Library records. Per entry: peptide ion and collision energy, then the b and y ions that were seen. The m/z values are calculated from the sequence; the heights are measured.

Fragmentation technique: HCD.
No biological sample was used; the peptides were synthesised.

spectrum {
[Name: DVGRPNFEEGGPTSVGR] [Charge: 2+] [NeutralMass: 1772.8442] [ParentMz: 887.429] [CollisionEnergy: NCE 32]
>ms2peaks
175.119, 13 [y1]
215.103, 7 [b2]
232.140, 4 [y2]
418.241, 3 [y4]
428.225, 24 [b4]
616.341, 5 [y6]
673.363, 3 [y7]
673.820, 8 [y13^2]
730.384, 22 [y8]
751.871, 4 [y14^2]
771.863, 3 [b15^2]
780.382, 4 [y15^2]
786.389, 4 [b7]
829.916, 100 [y16^2]
859.427, 15 [y9]
915.432, 9 [b8]
1044.474, 14 [b9]
1101.496, 4 [b10]
1135.538, 6 [y11]
1158.517, 7 [b11]
1346.634, 36 [y13]
1356.618, 3 [b13]
1542.718, 4 [b15]
1599.740, 4 [b16]
}

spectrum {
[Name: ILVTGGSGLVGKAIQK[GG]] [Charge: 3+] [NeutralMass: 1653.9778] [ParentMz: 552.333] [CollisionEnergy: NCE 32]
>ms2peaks
131.081, 1 [y1^2]
227.175, 100 [b2]
261.156, 58 [y1]
287.171, 3 [y4^2]
326.244, 9 [b3]
389.214, 26 [y2]
427.292, 3 [b4]
429.264, 2 [y7^2]
502.298, 9 [y3]
514.317, 2 [y9^2]
557.833, 9 [y10^2]
573.336, 9 [y4]
586.343, 8 [y11^2]
614.854, 10 [y12^2]
665.378, 20 [y13^2]
685.388, 5 [b8]
701.430, 11 [y5]
714.912, 15 [y14^2]
758.452, 62 [y6]
771.454, 3 [y15^2]
798.472, 1 [b9]
857.520, 40 [y7]
970.604, 7 [y8]
1027.626, 13 [y9]
1114.658, 7 [y10]
1153.694, 2 [b13]
1171.679, 4 [y11]
1228.701, 10 [y12]
1329.749, 3 [y13]
}

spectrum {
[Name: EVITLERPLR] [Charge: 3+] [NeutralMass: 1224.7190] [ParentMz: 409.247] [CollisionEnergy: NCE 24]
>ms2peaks
175.119, 1 [y1]
229.118, 2 [b2]
271.182, 3 [y4^2]
335.703, 7 [y5^2]
385.256, 1 [y3]
392.245, 23 [y6^2]
442.769, 100 [y7^2]
499.311, 63 [y8^2]
548.846, 3 [y9^2]
}

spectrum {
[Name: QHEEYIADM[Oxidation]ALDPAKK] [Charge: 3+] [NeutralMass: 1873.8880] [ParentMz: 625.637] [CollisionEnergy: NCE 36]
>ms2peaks
147.113, 10 [y1]
222.152, 3 [y4^2]
266.125, 6 [b2]
275.208, 17 [y2]
346.245, 5 [y3]
395.167, 5 [b3]
443.298, 100 [y4]
445.244, 2 [y8^2]
493.714, 3 [b8^2]
502.758, 1 [y9^2]
524.210, 8 [b4]
558.325, 17 [y5]
671.409, 19 [y6]
687.273, 29 [b5]
742.446, 29 [y7]
800.357, 14 [b6]
871.394, 2 [b7]
889.481, 6 [y8]
986.421, 8 [b8]
1004.508, 7 [y9]
1075.545, 5 [y10]
}

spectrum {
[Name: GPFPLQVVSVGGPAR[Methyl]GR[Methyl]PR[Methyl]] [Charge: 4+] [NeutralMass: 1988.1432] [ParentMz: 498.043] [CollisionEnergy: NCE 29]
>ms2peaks
155.081, 60 [b2]
189.135, 1 [y1]
302.150, 14 [b3]
355.553, 1 [y10^3]
384.563, 7 [y11^3]
417.586, 7 [y12^3]
450.609, 7 [y13^3]
454.780, 4 [y8^2]
483.291, 22 [y9^2]
493.295, 8 [y14^3]
530.990, 12 [y15^3]
532.825, 14 [y10^2]
563.341, 100 [y16^3]
576.341, 67 [y11^2]
612.364, 39 [y17^3]
625.876, 57 [y12^2]
640.345, 6 [b6]
675.410, 50 [y13^2]
739.439, 70 [y14^2]
795.981, 19 [y15^2]
}

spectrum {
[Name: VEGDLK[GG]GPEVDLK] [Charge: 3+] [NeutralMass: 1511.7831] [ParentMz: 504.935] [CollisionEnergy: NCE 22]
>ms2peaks
147.113, 5 [y1]
229.118, 41 [b2]
260.197, 26 [y2]
286.140, 3 [b3]
350.697, 14 [y6^2]
375.224, 5 [y3]
378.698, 11 [b6^2]
379.208, 13 [y7^2]
401.167, 5 [b4]
407.209, 4 [b7^2]
474.292, 4 [y4]
500.277, 14 [y8^2]
514.251, 7 [b5]
520.256, 1 [b9^2]
556.819, 13 [y9^2]
603.335, 4 [y5]
614.333, 6 [y10^2]
627.304, 13 [b11^2]
642.843, 100 [y11^2]
700.388, 20 [y6]
707.365, 46 [y12^2]
756.389, 7 [b6]
757.409, 48 [y7]
813.410, 4 [b7]
910.463, 1 [b8]
999.547, 3 [y8]
1138.574, 1 [b10]
}

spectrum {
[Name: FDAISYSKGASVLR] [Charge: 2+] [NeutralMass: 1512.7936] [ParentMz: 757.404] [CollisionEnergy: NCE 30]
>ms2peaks
175.119, 13 [y1]
263.103, 47 [b2]
288.203, 3 [y2]
334.140, 100 [b3]
365.732, 2 [y7^2]
387.271, 1 [y3]
409.248, 5 [y8^2]
447.224, 7 [b4]
474.303, 6 [y4]
490.780, 7 [y9^2]
534.296, 34 [y10^2]
545.341, 6 [y5]
590.838, 22 [y11^2]
602.362, 46 [y6]
626.356, 49 [y12^2]
683.870, 19 [y13^2]
697.319, 2 [b6]
730.457, 23 [y7]
784.351, 1 [b7]
817.489, 54 [y8]
980.552, 38 [y9]
1040.505, 2 [b10]
1067.584, 100 [y10]
1180.668, 10 [y11]
1251.706, 5 [y12]
1339.689, 1 [b13]
}

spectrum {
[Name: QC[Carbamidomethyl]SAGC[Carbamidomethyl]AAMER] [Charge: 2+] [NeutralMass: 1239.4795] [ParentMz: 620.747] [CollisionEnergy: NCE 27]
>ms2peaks
175.119, 11 [y1]
289.096, 26 [b2]
304.162, 14 [y2]
369.157, 3 [y6^2]
376.129, 7 [b3]
397.668, 3 [y7^2]
433.186, 1 [y8^2]
435.202, 26 [y3]
447.166, 5 [b4]
476.702, 7 [y9^2]
504.187, 11 [b5]
506.239, 37 [y4]
556.718, 9 [y10^2]
577.276, 40 [y5]
737.307, 30 [y6]
794.328, 100 [y7]
865.365, 38 [y8]
952.398, 75 [y9]
1112.428, 7 [y10]
}

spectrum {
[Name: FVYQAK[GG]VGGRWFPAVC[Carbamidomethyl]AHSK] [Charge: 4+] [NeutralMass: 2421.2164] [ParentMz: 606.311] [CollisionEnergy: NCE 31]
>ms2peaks
147.113, 17 [y1]
234.145, 9 [y2]
247.144, 61 [b2]
301.639, 8 [y5^2]
351.174, 10 [y6^2]
371.204, 19 [y3]
410.207, 10 [b3]
435.219, 35 [y8^2]
442.241, 17 [y4]
524.602, 6 [y14^3]
601.792, 12 [y10^2]
602.271, 57 [y5]
605.314, 25 [y15^3]
609.303, 7 [b5]
628.993, 25 [y16^3]
671.679, 8 [y17^3]
701.340, 37 [y6]
708.354, 14 [y12^2]
726.034, 71 [y18^3]
730.367, 7 [b18^3]
736.864, 100 [y13^2]
759.378, 11 [b19^3]
772.377, 23 [y7]
777.404, 26 [b12^2]
786.399, 95 [y14^2]
851.441, 12 [b6]
861.449, 13 [b14^2]
869.430, 65 [y8]
907.468, 27 [y15^2]
942.986, 84 [y16^2]
1007.015, 11 [y17^2]
1007.531, 12 [b8]
}